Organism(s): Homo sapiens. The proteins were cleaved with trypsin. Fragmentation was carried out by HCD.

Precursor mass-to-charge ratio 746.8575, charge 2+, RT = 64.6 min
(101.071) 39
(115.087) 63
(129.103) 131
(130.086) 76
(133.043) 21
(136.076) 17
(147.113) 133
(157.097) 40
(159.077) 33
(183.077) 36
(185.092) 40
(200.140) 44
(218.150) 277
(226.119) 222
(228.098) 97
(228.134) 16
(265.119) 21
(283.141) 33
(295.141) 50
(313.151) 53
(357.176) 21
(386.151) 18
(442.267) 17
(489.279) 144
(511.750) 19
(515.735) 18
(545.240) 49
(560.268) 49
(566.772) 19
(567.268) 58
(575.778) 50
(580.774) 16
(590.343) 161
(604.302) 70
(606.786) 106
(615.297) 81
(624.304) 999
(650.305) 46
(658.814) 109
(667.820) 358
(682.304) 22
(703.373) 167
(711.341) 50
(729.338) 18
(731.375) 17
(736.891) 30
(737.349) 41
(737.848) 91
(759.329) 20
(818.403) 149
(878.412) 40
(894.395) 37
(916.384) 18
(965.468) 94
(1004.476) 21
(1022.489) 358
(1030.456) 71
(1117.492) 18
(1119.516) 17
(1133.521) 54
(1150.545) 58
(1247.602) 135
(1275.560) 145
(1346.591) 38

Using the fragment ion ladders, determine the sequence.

Neutral precursor mass: 1491.700 Da, from m/z 746.8575 at charge 2+.

y ladder from the C-terminus, baseline water + proton = 19.018:
y1 147.113: +128.095 = K
y2 218.150: +71.037 = A
y4 489.279: +271.129 = a gap consistent with D + R
y5 604.302: +115.023 = D
y6 703.373: +99.071 = V
y7 818.403: +115.030 = D
y8 965.468: +147.065 = F
y9 1022.489: +57.021 = G
y10 1150.545: +128.056 = Q
y11 1247.602: +97.057 = P
Gap between the last y ion and the whole peptide (MH+): 245.11 = a gap, left open

b ions in order from the N-terminus, measured from a proton (1.007):
b2 159.077: +158.070 = a gap consistent with A + S, or G + T
b 1275.560: +1116.483 = a gap, left open
b 1346.591: +71.031 = A
What remains between the final b ion and the whole peptide (MH+, less water)? 128.11 = K

Across the two ladders, b 159.077 to the complement of y 1247.602: 87.04 = S

The steps fix (158.070 Da)SPQGFDVD(271.129 Da)AK, where a mass stands for residues that they leave open.

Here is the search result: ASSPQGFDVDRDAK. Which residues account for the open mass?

158.070: AS, 158.069 by calculation
271.129: RD, 271.128 by calculation
Whole peptide: calculated 1491.695 Da, measured 1491.700.

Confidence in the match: 0.99
Fragment ions: 101.071 is immonium Q, 129.103 is y1-18, 130.086 is y1-17, 147.113 is y1, 157.097 is internal SP-28, 159.077 is b2, 185.092 is internal SP, 200.140 is y2-18, 218.150 is y2, 226.119 is internal PQ, 228.098 is b3-18, 283.141 is internal PQG, 295.141 is internal SPQ-18, 313.151 is internal SPQ, 489.279 is y4, 511.750 is y9^2, 545.240 is internal PQGFD, 566.772 is y10-18^2, 567.268 is y10-17^2, 575.778 is y10^2, 580.774 is b11^2, 604.302 is y5, 615.297 is y11-18^2, 624.304 is y11^2, 658.814 is y12-18^2, 667.820 is y12^2, 703.373 is y6, 711.341 is y13^2, 737.848 is precursor-18^2, 818.403 is y7, 965.468 is y8, 1004.476 is y9-18, 1022.489 is y9, 1133.521 is y10-17, 1150.545 is y10, 1247.602 is y11, 1275.560 is b12, 1346.591 is b13